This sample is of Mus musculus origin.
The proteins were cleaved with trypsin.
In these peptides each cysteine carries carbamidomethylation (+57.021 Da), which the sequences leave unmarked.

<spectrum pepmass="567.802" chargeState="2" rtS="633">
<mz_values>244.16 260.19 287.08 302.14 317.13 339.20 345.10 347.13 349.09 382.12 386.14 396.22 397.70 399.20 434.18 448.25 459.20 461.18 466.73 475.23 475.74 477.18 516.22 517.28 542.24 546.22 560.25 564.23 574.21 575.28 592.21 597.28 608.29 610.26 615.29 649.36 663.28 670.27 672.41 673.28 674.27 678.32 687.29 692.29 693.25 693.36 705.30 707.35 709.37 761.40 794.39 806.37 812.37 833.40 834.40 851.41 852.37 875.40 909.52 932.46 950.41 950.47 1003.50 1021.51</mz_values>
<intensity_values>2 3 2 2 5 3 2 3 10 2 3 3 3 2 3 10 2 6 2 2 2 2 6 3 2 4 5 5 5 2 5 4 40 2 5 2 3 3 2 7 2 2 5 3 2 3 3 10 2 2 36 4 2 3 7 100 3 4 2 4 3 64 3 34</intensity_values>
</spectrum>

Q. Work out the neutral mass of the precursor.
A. 1133.589 Da = 2 × (m/z − 1.00728).

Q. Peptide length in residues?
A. Peptide length = 11 residues.

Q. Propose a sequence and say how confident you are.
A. IAVGSVCGMIK (confidence 99%)

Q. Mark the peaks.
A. 317.13 is int VCG | 448.25 is y4 | 466.73 is y9-H2O²⁺ | 475.74 is y9²⁺ | 608.29 is y5 | 707.35 is y6 | 794.39 is y7 | 833.40 is y8-H2O | 851.41 is y8 | 875.40 is b9 | 932.46 is y9-H2O | 950.47 is y9 | 1003.50 is y10-H2O | 1021.51 is y10

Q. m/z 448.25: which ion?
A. The ion y4 gives the peak at m/z 448.25; it corresponds to the last 4 residues (GMIK), charge 1+.

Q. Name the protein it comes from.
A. Cilia- and flagella-associated protein 251 (Cfap251, E9Q743), residues 771 to 781.